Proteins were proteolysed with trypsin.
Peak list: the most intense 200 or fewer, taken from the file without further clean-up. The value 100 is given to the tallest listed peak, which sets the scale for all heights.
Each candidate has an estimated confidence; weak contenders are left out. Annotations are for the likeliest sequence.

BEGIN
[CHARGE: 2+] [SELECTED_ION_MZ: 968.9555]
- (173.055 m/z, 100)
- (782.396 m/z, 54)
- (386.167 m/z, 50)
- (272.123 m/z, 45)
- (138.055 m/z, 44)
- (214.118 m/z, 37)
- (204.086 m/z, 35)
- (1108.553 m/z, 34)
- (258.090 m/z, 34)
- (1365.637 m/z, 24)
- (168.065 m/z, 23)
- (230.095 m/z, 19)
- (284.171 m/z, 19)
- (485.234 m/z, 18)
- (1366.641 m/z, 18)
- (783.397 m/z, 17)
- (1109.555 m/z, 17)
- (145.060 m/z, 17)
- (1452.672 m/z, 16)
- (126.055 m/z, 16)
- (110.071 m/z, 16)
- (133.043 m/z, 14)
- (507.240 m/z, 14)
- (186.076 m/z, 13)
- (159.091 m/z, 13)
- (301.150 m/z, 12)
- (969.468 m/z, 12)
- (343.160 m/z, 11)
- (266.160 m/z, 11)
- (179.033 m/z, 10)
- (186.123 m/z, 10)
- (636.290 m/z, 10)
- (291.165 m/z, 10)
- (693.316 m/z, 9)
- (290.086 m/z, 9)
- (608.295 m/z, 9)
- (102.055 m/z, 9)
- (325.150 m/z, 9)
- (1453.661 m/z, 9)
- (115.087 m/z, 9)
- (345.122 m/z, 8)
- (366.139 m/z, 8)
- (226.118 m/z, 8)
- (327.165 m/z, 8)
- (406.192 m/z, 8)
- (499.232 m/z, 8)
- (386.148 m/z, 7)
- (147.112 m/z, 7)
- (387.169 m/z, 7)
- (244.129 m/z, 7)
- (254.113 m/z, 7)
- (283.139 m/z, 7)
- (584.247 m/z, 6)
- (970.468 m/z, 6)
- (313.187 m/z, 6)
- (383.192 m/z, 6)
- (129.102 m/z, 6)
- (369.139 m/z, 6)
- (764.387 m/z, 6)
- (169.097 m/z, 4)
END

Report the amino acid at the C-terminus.
Lysine [K].

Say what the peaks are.
immonium E = 102.055, immonium H = 110.071, y_1-H2O = 129.102, immonium C(cam) = 133.043, a_1 = 145.060, y_1 = 147.112, b_1 = 173.055, int. VN-CO = 186.123, int. VN = 214.118, int. QP = 226.118, int. PC(+57.02)-CO = 230.095, a_2 = 244.129, b_2-H2O = 254.113, int. PC(+57.02) = 258.090, y_2-H2O = 266.160, b_2 = 272.123, int. NVS-H2O = 283.139, y_2 = 284.171, int. NVS = 301.150, int. VNV = 313.187, int. PTQ = 327.165, int. SPC(+57.02) = 345.122, b_3-NH3 = 369.139, int. QPC(+57.02) = 386.148, b_3 = 386.167, b_3 isotope = 387.169, b_4 = 485.234, int. PC(+57.02)QL = 499.232, int. PC(+57.02)PTQ = 584.247, int. PC(+57.02)QLH = 636.290, y_6 = 782.396, y_6 isotope = 783.397, y_9 = 1108.553, y_9 isotope = 1109.555, y_11 = 1365.637, y_11 isotope = 1366.641, y_12 = 1452.672

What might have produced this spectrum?
(+43.01)-EVNVSPC(+57.02)PTQPC(+57.02)QLHK - 90%